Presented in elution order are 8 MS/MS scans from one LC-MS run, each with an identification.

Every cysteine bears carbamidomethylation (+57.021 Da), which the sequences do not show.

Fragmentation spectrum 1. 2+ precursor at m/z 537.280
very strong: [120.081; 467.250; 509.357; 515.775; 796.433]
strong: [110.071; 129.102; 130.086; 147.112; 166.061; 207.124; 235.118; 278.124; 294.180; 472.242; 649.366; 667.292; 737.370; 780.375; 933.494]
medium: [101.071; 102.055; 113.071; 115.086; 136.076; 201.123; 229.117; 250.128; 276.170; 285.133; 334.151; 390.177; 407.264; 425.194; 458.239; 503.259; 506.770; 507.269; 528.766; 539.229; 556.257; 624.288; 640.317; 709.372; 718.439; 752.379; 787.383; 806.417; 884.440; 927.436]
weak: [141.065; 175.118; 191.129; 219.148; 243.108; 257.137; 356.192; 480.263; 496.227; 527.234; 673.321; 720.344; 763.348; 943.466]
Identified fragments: 147.112 = y1, 294.180 = y2, 407.264 = y3, 649.366 = y5, 796.433 = y6, 933.494 = y7, 467.250 = y7^2+, 141.065 = b1, 278.124 = b2, 425.194 = b3, 539.229 = b4, 667.292 = b5, 334.151 = b5^2+, 780.375 = b6, 927.436 = b7, 129.102 = y1-H2O, 130.086 = y1-NH3, 276.170 = y2-H2O, 763.348 = b6-NH3, 113.071 = a1, 250.128 = a2, 752.379 = a6, 528.766 = prec-NH3^2+, 243.108 = NQ internal, 257.137 = HF-CO internal, 285.133 = HF internal, 356.192 = NQL internal, 390.177 = FNQ internal, 503.259 = FNQL internal, 527.234 = HFNQ internal, 101.071 = Q immonium, 110.071 = H immonium, 120.081 = F immonium
ID: [Carbamyl]-PHFNQLFK [0.99]
Bonds covered: 7 of 7
Taxon: Homo sapiens

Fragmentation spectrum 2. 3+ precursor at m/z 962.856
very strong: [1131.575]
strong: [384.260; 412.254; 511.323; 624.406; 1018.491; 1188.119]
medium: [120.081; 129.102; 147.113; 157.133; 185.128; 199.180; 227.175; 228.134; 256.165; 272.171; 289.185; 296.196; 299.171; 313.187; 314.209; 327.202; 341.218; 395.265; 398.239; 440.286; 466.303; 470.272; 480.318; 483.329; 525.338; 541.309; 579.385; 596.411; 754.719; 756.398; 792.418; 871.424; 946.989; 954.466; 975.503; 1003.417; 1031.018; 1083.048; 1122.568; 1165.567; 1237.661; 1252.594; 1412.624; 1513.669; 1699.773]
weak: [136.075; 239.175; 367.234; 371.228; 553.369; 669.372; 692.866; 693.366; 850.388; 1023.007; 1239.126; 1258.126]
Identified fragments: 147.113 = y1, 289.185 = y3, 946.989 = y19^2+, 975.503 = y20^2+, 1083.048 = y22^2+, 1131.575 = y23^2+, 1188.119 = y24^2+, 1237.661 = y25^2+, 185.128 = b2, 256.165 = b3, 313.187 = b4, 412.254 = b5, 511.323 = b6, 624.406 = b7, 129.102 = y1-H2O, 384.260 = y4-H2O, 1031.018 = y21-NH3^2+, 1122.568 = y23-H2O^2+, 157.133 = a2, 483.329 = a6, 596.411 = a7, 228.134 = AGV internal, 327.202 = AGVV internal, 341.218 = LAGV internal
ID: ALAGVVLPSQGPGGASELSSAHQLQQIAAK selected as M+1 [0.90]
Bonds covered: 11 of 29
Taxon: Homo sapiens

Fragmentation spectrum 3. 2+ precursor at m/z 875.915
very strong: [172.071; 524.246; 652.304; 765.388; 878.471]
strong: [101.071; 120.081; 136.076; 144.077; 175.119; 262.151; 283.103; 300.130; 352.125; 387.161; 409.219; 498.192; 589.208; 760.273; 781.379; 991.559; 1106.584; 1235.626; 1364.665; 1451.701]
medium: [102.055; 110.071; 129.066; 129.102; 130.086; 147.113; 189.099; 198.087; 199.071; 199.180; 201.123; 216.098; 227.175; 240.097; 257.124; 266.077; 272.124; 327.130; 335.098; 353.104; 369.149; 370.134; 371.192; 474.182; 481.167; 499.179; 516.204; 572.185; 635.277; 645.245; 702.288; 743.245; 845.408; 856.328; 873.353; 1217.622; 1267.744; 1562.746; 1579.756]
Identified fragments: 175.119 = y1, 262.151 = y2, 409.219 = y3, 524.246 = y4, 652.304 = y5, 765.388 = y6, 878.471 = y7, 991.559 = y8, 1106.584 = y9, 1235.626 = y10, 1364.665 = y11, 1451.701 = y12, 1579.756 = y13, 172.071 = b1, 300.130 = b2, 387.161 = b3, 516.204 = b4, 645.245 = b5, 760.273 = b6, 873.353 = b7, 635.277 = y5-NH3, 1217.622 = y10-H2O, 781.379 = y13-H2O^2+, 283.103 = b2-NH3, 369.149 = b3-H2O, 370.134 = b3-NH3, 498.192 = b4-H2O, 499.179 = b4-NH3, 743.245 = b6-NH3, 856.328 = b7-NH3, 144.077 = a1, 198.087 = QS-H2O internal, 199.180 = LL-CO internal, 216.098 = QS internal, 227.175 = LL internal, 474.182 = QSEE internal, 101.071 = Q immonium, 102.055 = E immonium, 120.081 = F immonium
ID: [Carbamyl]-QQSEEDLLLQDFSR [0.99]
Bonds covered: 13 of 13
Taxon: Homo sapiens

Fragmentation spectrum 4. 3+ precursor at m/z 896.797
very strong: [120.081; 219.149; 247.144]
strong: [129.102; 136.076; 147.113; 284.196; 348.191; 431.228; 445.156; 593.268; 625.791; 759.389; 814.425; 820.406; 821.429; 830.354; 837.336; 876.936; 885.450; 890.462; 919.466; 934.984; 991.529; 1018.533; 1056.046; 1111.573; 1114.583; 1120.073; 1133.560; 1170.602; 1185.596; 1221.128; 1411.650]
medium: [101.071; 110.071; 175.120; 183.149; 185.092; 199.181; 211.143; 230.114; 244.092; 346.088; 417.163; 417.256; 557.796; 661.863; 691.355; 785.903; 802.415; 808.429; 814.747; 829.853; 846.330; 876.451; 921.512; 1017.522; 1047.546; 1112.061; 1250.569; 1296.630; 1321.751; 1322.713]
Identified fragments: 147.113 = y1, 417.256 = y4, 1114.583 = y11, 557.796 = y11^2+, 785.903 = y15^2+, 885.450 = y17^2+, 934.984 = y18^2+, 991.529 = y19^2+, 1056.046 = y20^2+, 1120.073 = y21^2+, 1170.602 = y22^2+, 1221.128 = y23^2+, 247.144 = b2, 348.191 = b3, 129.102 = y1-H2O, 876.451 = y17-H2O^2+, 876.936 = y17-NH3^2+, 1111.573 = y21-NH3^2+, 431.228 = b4-H2O, 219.149 = a2, 890.462 = prec-H2O^3+, 230.114 = TQ internal, 101.071 = Q immonium, 110.071 = H immonium, 120.081 = F immonium
ID: VFTTQELVQAFTHAPATLEADRGGK selected as M+1 [0.90]
Bonds covered: 11 of 24
Taxon: Homo sapiens

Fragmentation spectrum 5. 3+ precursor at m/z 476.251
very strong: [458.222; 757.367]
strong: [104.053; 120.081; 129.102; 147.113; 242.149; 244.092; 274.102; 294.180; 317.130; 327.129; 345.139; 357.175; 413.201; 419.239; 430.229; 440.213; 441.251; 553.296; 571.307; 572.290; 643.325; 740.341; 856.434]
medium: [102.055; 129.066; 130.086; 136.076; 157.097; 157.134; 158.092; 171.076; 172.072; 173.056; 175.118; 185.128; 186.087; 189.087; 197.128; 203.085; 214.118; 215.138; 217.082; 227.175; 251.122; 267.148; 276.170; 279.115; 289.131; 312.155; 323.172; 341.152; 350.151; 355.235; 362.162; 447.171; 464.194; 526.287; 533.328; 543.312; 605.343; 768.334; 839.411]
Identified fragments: 147.113 = y1, 294.180 = y2, 441.251 = y3, 572.290 = y4, 643.325 = y5, 757.367 = y6, 856.434 = y7, 217.082 = b2, 274.102 = b3, 345.139 = b4, 458.222 = b5, 571.307 = b6, 129.102 = y1-H2O, 130.086 = y1-NH3, 276.170 = y2-H2O, 740.341 = y6-NH3, 839.411 = y7-NH3, 327.129 = b4-H2O, 440.213 = b5-H2O, 553.296 = b6-H2O, 189.087 = a2, 430.229 = a5, 543.312 = a6, 129.066 = GA internal, 157.134 = AL-CO internal, 158.092 = NA-CO internal, 173.056 = DG internal, 185.128 = AL internal, 186.087 = NA internal, 203.085 = AM internal, 214.118 = VN internal, 227.175 = LL internal, 242.149 = GAL internal, 244.092 = DGA internal, 251.122 = MF-CO internal, 279.115 = MF internal, 350.151 = AMF internal, 355.235 = GALL internal, 357.175 = DGAL internal, 464.194 = NAMF internal, 104.053 = M immonium, 120.081 = F immonium
ID: TDGALLVNAMFFK [0.99]
Bonds covered: 11 of 12
Taxon: Homo sapiens

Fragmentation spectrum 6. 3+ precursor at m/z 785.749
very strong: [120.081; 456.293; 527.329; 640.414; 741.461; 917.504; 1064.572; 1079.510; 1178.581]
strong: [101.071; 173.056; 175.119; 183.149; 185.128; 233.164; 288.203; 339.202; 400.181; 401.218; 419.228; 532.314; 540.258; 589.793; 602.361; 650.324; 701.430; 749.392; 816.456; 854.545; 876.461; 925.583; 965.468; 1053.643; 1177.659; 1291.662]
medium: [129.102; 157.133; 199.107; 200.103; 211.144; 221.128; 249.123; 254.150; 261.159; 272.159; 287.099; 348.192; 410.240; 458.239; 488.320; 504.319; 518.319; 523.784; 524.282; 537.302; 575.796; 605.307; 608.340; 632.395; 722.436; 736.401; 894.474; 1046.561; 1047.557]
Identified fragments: 175.119 = y1, 288.203 = y2, 488.320 = y4, 602.361 = y5, 701.430 = y6, 816.456 = y7, 917.504 = y8, 1064.572 = y9, 1177.659 = y10, 173.056 = b1, 287.099 = b2, 400.181 = b3, 650.324 = b5, 749.392 = b6, 965.468 = b8, 1079.510 = b9, 540.258 = b9^2+, 1178.581 = b10, 589.793 = b10^2+, 1291.662 = b11, 1046.561 = y9-H2O, 523.784 = y9-H2O^2+, 524.282 = y9-NH3^2+, 221.128 = FT-CO internal, 233.164 = IF-CO internal, 249.123 = FT internal, 261.159 = IF internal, 120.081 = F immonium, 1047.557 = y9-H2O isotope
ID: [Carbamyl]-ENILHVSENVIFTDVNSILR [0.99]
Bonds covered: 16 of 19
Taxon: Homo sapiens

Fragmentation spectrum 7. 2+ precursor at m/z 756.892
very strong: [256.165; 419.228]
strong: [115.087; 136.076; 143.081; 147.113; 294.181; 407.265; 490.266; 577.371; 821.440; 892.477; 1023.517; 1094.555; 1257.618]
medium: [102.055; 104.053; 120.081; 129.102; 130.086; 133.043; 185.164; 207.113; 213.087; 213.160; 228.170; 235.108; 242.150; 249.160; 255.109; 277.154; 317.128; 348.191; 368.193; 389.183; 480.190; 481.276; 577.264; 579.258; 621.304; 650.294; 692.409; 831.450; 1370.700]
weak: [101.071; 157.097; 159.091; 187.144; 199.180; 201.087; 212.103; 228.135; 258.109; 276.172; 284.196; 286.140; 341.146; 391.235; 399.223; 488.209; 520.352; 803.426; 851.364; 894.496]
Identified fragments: 147.113 = y1, 294.181 = y2, 407.265 = y3, 520.352 = y4, 577.371 = y5, 821.440 = y7, 892.477 = y8, 1023.517 = y9, 1094.555 = y10, 1257.618 = y11, 1370.700 = y12, 143.081 = b1, 256.165 = b2, 419.228 = b3, 490.266 = b4, 621.304 = b5, 129.102 = y1-H2O, 130.086 = y1-NH3, 276.172 = y2-H2O, 277.154 = y2-NH3, 803.426 = y7-H2O, 115.087 = a1, 228.170 = a2, 391.235 = a3, 201.087 = AE internal, 207.113 = YA-CO internal, 235.108 = YA internal, 284.196 = GLL internal, 286.140 = DGL internal, 348.191 = IYA internal, 399.223 = DGLL internal, 102.055 = E immonium, 104.053 = M immonium, 120.081 = F immonium, 136.076 = Y immonium
ID: [Carbamyl]-VIYAMAEDGLLFK [0.99]
Bonds covered: 11 of 12

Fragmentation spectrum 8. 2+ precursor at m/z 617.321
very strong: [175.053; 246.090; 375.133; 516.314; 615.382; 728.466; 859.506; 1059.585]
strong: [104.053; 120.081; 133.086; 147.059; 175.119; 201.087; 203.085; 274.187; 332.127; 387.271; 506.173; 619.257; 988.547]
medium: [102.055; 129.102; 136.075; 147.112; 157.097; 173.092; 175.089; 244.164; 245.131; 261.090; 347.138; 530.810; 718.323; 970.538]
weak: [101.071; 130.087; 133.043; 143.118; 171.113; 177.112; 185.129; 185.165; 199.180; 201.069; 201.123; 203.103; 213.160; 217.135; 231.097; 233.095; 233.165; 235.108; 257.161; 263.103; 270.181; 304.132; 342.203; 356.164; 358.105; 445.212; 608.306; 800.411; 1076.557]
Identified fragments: 175.119 = y1, 274.187 = y2, 387.271 = y3, 516.314 = y4, 615.382 = y5, 728.466 = y6, 859.506 = y7, 988.547 = y8, 1059.585 = y9, 175.053 = b1, 246.090 = b2, 375.133 = b3, 506.173 = b4, 619.257 = b5, 718.323 = b6, 257.161 = y2-NH3, 970.538 = y8-H2O, 147.059 = a1, 347.138 = a3, 173.092 = AE-CO internal, 185.165 = LV-CO internal, 201.087 = AE internal, 213.160 = LV internal, 217.135 = ML-CO internal, 233.095 = EM-CO internal, 245.131 = ML internal, 261.090 = EM internal, 332.127 = AEM internal, 342.203 = LVE internal, 445.212 = AEML internal, 102.055 = E immonium, 104.053 = M immonium
ID: [Carbamyl]-MAEMLVELVR [0.99]
Bonds covered: 9 of 9
Taxon: Homo sapiens

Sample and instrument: Species of origin: Homo sapiens. Experimental condition: material: cell line; strain: 59M. The peptides result from digestion with trypsin. Which fragmentation method? HCD.